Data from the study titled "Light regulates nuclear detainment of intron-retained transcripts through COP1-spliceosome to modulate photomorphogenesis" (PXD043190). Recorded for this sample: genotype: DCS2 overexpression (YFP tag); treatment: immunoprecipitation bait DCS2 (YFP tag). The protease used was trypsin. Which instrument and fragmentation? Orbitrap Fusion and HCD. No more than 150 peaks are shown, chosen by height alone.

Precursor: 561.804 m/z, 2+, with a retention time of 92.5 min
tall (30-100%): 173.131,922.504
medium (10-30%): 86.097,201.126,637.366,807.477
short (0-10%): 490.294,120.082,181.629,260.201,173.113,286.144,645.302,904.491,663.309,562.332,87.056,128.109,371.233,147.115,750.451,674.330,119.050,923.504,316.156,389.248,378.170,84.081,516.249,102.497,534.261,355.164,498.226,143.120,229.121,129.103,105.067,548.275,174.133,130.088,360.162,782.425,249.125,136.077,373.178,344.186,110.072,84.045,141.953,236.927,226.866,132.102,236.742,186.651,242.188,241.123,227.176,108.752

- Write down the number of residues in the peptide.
  The peptide is 10 residues long.

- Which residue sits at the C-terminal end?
  It is lysine (K).

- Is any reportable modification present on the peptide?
  None.

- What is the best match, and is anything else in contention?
  SIDGLFTELK
Conf.: 0.99

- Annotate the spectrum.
  173.131 [a2] | 922.504 [y8] | 86.097 [imm. L/I] | 201.126 [b2] | 637.366 [y5] | 807.477 [y7] | 490.294 [y4] | 120.082 [imm. F] | 260.201 [y2] | 286.144 [int. IDG] | 904.491 [y8-H2O] | 371.233 [y3-H2O] | 147.115 [y1] | 750.451 [y6] | 923.504 [y8 isotope] | 316.156 [b3] | 389.248 [y3] | 378.170 [int. FTE] | 84.081 [imm. K-NH3] | 355.164 [b4-H2O] | 229.121 [int. ID] | 129.103 [y1-H2O] | 174.133 [a2 isotope] | 130.088 [y1-NH3] | 360.162 [int. FTE-H2O] | 249.125 [int. FT] | 373.178 [b4] | 344.186 [int. TEL] | 84.045 [imm. E-H2O] | 242.188 [y2-H2O]

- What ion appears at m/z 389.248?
  Identity of m/z 389.248: y3 - the last 3 residues (ELK), charge 1+.

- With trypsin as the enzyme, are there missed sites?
  There are none.

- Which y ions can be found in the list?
  y1, y2, y3, y4, y5, y6, y7 and y8.

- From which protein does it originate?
  Protein REDUCED CHLOROPLAST COVERAGE 3 (REC3, F4HZK4), residues 617 to 626; it is shared, with other genes numbering 2.